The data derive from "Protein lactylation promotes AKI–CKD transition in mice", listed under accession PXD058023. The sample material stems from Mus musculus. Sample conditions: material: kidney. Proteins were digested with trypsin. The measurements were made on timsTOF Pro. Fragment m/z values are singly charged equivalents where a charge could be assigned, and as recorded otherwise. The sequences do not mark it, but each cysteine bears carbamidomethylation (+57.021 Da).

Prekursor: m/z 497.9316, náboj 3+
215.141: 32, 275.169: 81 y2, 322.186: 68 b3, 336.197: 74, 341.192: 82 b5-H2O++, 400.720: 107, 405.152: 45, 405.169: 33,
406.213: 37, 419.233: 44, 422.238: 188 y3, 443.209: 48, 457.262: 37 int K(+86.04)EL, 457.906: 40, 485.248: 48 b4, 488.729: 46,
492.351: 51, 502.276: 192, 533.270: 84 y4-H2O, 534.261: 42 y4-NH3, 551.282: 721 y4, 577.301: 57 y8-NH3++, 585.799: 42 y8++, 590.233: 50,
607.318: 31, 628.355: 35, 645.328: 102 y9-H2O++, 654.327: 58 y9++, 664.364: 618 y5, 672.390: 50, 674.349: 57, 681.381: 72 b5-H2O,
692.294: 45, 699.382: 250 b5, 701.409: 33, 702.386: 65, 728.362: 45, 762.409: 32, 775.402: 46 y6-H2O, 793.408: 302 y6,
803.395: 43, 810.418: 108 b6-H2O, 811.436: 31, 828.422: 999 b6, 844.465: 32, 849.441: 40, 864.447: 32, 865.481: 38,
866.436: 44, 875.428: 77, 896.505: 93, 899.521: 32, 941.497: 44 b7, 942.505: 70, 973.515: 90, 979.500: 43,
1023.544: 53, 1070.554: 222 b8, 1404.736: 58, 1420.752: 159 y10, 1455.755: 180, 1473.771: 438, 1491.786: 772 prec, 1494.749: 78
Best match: ALHYK(+86.04)ELEFQK
Confidence: fairly confident, 90%
Modified residues: hydroxyisobutyrylation on K5 | Chemical formula: C70H106N16O20 | Precursor mass error: -2.7 ppm | Explained intensity: 66% | Backbone bonds with an ion: 9 of 10 | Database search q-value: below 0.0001 | Species: Mus musculus | Residues the ladder does not order: Q10-K11